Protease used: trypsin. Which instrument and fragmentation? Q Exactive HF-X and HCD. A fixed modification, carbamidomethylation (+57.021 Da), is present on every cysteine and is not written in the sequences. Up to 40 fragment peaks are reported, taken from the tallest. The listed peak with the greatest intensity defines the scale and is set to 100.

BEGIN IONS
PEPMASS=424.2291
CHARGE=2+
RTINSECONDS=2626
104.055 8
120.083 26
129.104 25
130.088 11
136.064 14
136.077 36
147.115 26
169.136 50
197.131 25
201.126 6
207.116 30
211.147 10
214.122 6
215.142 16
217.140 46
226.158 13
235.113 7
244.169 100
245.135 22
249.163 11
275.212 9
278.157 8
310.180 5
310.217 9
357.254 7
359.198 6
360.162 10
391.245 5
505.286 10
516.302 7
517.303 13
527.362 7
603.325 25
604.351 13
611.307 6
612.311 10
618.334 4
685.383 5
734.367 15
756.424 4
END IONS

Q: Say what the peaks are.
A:
  244.169 y2
  217.140 a2
  147.115 y1
  603.325 y5
  129.104 y1-H2O
  245.135 b2
  734.367 y6
  226.158 y2-H2O
  130.088 y1-NH3
  360.162 internal MID
  104.055 M immonium
  359.198 y3

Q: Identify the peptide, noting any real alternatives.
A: LMMIDPK
Assignment confidence: near certain

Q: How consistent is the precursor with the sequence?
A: The m/z should be 424.2244 in theory, so the error is +11.0 ppm.

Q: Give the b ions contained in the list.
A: b2.

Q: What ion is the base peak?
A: m/z 244.169 is identified as y2, representing the last 2 residues (PK), charge 1+.